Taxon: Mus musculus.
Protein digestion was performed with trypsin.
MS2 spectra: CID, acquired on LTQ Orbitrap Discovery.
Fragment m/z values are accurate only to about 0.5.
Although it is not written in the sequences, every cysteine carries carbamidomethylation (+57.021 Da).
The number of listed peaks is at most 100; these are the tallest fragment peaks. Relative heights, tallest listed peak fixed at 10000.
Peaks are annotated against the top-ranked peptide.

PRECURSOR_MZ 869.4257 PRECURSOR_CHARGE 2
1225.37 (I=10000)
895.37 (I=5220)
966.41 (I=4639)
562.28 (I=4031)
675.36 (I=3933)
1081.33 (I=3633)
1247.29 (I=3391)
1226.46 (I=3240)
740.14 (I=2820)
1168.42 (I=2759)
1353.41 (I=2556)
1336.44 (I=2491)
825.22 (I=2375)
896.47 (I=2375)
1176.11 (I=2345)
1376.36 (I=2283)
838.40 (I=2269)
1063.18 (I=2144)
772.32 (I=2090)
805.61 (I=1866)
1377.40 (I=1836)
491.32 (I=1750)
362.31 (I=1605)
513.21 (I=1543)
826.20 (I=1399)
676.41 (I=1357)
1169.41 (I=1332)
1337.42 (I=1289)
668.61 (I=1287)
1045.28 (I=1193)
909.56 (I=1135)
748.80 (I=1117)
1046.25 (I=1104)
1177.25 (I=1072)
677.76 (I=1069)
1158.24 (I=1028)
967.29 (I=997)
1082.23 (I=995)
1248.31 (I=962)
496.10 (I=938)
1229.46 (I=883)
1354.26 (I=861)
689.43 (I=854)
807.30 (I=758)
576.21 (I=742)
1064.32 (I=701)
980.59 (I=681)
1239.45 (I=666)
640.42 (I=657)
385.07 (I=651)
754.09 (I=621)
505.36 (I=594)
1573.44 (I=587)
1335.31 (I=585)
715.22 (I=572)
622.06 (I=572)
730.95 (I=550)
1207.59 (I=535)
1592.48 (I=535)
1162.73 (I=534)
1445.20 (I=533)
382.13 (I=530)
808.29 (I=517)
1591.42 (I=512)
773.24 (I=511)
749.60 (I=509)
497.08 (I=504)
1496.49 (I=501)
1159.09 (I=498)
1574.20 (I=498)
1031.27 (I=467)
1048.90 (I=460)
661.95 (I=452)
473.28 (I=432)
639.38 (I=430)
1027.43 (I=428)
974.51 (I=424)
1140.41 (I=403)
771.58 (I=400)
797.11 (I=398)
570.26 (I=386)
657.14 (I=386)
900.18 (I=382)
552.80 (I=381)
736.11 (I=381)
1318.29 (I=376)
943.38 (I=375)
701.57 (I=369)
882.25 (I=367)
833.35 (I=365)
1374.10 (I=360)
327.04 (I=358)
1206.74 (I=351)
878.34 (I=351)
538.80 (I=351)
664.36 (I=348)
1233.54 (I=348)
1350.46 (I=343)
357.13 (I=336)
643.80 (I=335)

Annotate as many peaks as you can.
[(362.31, "y3"), (491.32, "y4"), (562.28, "y5"), (675.36, "y6"), (838.40, "y7"), (895.37, "y8"), (966.41, "y9"), (1081.33, "y10"), (1168.42, "y11"), (1225.37, "y12"), (1353.41, "y13"), (1496.49, "y14"), (748.80, "y14^2+"), (805.61, "y15^2+"), (385.07, "b4"), (513.21, "b5"), (570.26, "b6"), (772.32, "b8"), (900.18, "b10"), (1247.29, "b13"), (1376.36, "b14"), (473.28, "y4-H2O"), (878.34, "y8-NH3"), (1207.59, "y12-H2O"), (1336.44, "y13-NH3"), (496.10, "b5-NH3"), (639.38, "b7-H2O"), (825.22, "b9-H2O"), (882.25, "b10-H2O"), (1045.28, "b11-H2O"), (1229.46, "b13-H2O"), (357.13, "a4"), (676.41, "y6 isotope"), (773.24, "b8 isotope"), (826.20, "b9-H2O isotope"), (896.47, "y8 isotope"), (967.29, "y9 isotope"), (1082.23, "y10 isotope"), (1169.41, "y11 isotope"), (1226.46, "y12 isotope"), (1248.31, "b13 isotope"), (1337.42, "y13-NH3 isotope"), (1354.26, "y13 isotope"), (1377.40, "b14 isotope")]

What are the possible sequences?
AGLE(+14.02)QGSDAGYLAESQK
Confidence: 0.90